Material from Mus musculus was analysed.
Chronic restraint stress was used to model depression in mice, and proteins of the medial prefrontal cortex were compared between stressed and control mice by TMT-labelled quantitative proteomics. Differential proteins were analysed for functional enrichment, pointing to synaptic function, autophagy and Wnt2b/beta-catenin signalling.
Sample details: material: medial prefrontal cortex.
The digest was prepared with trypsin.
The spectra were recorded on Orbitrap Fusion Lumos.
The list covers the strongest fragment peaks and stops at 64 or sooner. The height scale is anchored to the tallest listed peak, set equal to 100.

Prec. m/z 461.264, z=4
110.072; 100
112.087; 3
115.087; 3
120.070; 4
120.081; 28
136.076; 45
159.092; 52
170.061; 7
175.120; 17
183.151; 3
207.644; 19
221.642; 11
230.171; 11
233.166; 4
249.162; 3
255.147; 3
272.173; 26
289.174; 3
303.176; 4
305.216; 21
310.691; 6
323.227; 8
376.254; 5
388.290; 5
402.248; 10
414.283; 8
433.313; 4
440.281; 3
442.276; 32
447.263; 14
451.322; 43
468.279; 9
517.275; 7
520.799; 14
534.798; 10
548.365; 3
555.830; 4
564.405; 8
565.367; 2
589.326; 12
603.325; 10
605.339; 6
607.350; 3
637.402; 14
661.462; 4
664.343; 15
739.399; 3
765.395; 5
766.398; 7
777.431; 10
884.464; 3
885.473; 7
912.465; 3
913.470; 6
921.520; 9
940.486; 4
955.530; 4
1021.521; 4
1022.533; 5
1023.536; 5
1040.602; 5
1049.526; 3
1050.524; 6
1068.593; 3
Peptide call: (tmtpro)-YRPAEFHWK(tmtpro)
Certainty: 95%
Other contenders: none
Calculated monoisotopic mass: 1841.0234 Da | Share of listed intensity explained: 52% | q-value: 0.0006 | Protein match: Calsyntenin-1 (Clstn1, Q9EPL2) | Species: Mus musculus | Observed mass: 1841.027 Da
Ion assignments: 451.322 (y1) | 637.402 (y2) | 468.279 (b1) | 921.520 (b5) | 1068.593 (b6) | 534.798 (b6(2+)) | 603.325 (b7(2+)) | 433.313 (y1-H2O) | 310.691 (y2-NH3(2+)) | 517.275 (y5-NH3(2+)) | 607.350 (b2-NH3) | 440.281 (a1) | 110.072 (imm H) | 112.087 (imm R-NH3) | 120.081 (imm F) | 136.076 (imm Y) | 159.092 (imm W) | 305.216 (intact tag)
Probably co-isolated: (tmtpro)-HYLFDVQR (3+), giving 175.120 (y1) | 402.248 (y3) | 605.339 (b2) | 664.343 (y5) | 777.431 (y6) | 940.486 (y7)